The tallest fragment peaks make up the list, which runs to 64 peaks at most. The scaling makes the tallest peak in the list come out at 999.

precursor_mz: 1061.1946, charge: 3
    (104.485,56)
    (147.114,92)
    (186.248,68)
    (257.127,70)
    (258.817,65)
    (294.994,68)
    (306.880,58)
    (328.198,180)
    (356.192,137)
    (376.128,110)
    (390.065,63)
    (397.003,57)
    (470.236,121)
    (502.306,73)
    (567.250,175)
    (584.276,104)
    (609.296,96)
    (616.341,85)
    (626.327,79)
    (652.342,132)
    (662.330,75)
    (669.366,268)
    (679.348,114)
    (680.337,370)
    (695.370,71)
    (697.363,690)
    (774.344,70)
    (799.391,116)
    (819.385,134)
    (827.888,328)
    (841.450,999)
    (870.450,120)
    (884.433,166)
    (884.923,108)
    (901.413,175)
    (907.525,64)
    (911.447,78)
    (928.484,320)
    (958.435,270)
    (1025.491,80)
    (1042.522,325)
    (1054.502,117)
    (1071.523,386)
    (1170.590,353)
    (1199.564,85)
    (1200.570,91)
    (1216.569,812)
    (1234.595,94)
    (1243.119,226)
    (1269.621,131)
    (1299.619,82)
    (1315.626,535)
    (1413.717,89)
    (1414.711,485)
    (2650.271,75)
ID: AGAGVNNIPLDKCSEQGIVVC(+71.04)NSPGANANAVK - 0.90
Precursor mass error: -1.1 ppm | Intensity explained: 77% | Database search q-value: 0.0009 | Source protein: D-3-phosphoglycerate dehydrogenase (CPZ25_016590, A0A4P9CDB3) | Taxon: Eubacterium maltosivorans | Measured neutral mass: 3180.562 Da | Stretches of unproven order: A1-G4, P9-Q16, P24-A26, A28-V31
Annotated peaks: 147.114 y1+, 257.127 b4+, 328.198 a5+, 356.192 b5+, 376.128 internal C(+71.04)NS, 470.236 b6+, 502.306 y5+, 567.250 b7-NH3+, 584.276 b7+, 616.341 y6+, 662.330 b14-NH3++, 669.366 a8+, 679.348 b8-H2O+, 680.337 b8-NH3+, 697.363 b8+, 799.391 b16++, 819.385 b17-NH3++, 827.888 b17++, 841.450 y9+, 884.433 b18++, 911.447 y10-NH3+, 928.484 y10+, 1025.491 y11-NH3+, 1042.522 y11+, 1071.523 y21-H2O++, 1199.564 y12-NH3+, 1200.570 y12-NH3+ M+1, 1216.569 y12+, 1234.595 y24-NH3++, 1243.119 y24++, 1315.626 y13+, 1413.717 y27++, 1414.711 y14+

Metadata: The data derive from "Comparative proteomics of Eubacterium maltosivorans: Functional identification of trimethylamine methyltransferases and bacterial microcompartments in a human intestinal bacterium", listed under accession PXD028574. Species: Eubacterium maltosivorans. Protease: trypsin. Spectra were acquired by HCD fragmentation; the instrument was Orbitrap Exploris 480.